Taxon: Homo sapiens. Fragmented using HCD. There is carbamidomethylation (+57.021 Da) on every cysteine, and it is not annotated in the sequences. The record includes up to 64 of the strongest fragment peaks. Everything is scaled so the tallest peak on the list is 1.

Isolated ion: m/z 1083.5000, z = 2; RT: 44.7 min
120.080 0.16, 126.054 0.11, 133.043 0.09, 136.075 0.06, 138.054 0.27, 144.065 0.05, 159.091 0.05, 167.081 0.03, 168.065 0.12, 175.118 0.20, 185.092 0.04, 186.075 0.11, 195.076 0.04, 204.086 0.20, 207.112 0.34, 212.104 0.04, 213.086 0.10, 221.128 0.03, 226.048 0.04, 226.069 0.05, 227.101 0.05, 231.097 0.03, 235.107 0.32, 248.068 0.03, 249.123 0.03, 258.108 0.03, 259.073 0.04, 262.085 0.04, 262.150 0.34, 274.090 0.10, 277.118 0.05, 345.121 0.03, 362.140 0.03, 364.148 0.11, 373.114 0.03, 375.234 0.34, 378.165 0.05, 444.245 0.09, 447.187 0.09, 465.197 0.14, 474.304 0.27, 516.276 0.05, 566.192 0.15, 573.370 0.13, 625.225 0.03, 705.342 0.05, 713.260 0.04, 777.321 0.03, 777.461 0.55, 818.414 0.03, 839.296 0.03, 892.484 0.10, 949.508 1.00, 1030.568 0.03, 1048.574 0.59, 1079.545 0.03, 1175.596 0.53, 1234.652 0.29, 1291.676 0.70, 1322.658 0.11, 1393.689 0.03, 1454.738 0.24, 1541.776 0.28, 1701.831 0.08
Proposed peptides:
1. SFETCSYGWVGDGFVVISR - confident
Mods: only the fixed ones; Chemical formula: C98H140N24O30S; Monoisotopic mass: 2164.9888 Da; Mass error: -1.5 ppm; Share of listed intensity explained: 72%; Protein's organism: Homo sapiens
Interpreted peaks: y9 (949.508) | y12 (1291.676) | y10 (1048.574) | y7 (777.461) | y3 (375.234) | a2 (207.112) | y2 (262.150) | b2 (235.107) | y11 (1234.652) | y14 (1541.776) | y4 (474.304) | y13 (1454.738) | y1 (175.118) | immonium F (120.080) | b4 (465.197) | y5 (573.370) | b3 (364.148) | int(ET-H2O) (213.086) | y8 (892.484) | immonium C(cam) (133.043) | b4-H2O (447.187) | immonium Y (136.075) | y10-NH3²⁺ (516.276) | int(FE) (277.118) | int(FET) (378.165) | immonium W (159.091) | int(TC) (262.085) | y10-H2O (1030.568) | int(CS) (248.068) | int(FE-CO) (249.123) | int(ET) (231.097) | b5 (625.225)